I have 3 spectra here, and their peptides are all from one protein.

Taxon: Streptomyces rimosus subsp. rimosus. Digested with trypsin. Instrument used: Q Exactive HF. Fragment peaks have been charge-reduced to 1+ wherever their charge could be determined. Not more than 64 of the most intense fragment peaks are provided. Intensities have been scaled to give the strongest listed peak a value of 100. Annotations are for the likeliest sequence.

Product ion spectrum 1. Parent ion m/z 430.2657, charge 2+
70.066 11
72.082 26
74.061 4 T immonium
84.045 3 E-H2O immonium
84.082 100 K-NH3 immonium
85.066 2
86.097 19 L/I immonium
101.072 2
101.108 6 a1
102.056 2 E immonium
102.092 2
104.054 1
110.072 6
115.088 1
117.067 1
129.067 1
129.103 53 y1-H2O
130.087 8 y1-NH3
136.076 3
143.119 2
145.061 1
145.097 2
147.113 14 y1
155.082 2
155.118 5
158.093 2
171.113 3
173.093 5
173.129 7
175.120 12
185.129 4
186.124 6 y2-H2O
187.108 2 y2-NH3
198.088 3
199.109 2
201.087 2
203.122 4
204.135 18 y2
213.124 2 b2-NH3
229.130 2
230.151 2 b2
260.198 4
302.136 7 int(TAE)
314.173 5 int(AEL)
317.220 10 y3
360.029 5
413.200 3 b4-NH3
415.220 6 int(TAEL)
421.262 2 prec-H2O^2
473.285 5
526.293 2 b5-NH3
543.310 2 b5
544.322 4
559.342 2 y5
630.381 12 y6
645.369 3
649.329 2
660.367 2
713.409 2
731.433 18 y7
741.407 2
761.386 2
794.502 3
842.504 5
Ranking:
- KTAELLGK (99%)

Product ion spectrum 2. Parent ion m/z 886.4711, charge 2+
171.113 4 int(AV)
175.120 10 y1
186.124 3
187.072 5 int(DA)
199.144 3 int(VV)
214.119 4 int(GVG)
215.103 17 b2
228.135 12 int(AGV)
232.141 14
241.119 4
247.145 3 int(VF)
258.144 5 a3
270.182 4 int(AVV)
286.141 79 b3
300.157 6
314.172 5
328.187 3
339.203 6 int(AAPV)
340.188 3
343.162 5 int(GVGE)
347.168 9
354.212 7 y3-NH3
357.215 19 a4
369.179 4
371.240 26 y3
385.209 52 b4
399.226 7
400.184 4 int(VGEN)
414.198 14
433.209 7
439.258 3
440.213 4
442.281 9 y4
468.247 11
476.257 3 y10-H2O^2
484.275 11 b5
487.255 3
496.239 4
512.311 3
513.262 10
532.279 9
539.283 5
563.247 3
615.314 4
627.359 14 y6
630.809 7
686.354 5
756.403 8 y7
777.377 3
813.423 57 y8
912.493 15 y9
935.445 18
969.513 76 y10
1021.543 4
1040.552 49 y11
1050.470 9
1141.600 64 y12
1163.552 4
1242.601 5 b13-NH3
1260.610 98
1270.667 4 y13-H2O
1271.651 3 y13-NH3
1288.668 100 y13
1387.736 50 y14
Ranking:
- VDAVVFTAGVGENAAPVR (99%)

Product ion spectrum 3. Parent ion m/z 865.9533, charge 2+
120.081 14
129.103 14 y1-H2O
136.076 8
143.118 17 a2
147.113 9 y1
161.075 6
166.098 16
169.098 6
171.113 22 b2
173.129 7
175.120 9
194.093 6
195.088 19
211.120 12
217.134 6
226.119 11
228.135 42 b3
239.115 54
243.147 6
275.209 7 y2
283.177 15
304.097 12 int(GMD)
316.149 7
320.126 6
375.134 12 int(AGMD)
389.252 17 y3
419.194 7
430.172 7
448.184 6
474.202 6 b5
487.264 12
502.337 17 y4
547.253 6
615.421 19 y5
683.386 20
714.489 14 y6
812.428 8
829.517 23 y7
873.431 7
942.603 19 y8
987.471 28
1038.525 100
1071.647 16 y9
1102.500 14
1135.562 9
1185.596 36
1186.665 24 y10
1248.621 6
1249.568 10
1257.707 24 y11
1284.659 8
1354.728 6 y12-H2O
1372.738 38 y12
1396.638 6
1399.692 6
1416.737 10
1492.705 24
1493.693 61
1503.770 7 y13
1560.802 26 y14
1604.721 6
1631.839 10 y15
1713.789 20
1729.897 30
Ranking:
- VAGMDADEIDVLLNKK (99%)

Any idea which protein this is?
Acetate kinase (ackA, A0ABY3Z043).

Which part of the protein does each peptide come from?
KTAELLGK (195-202), VAGMDADEIDVLLNKK (261-276), VDAVVFTAGVGENAAPVR (327-344).

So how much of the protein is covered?
42 of its 403 residues (10%).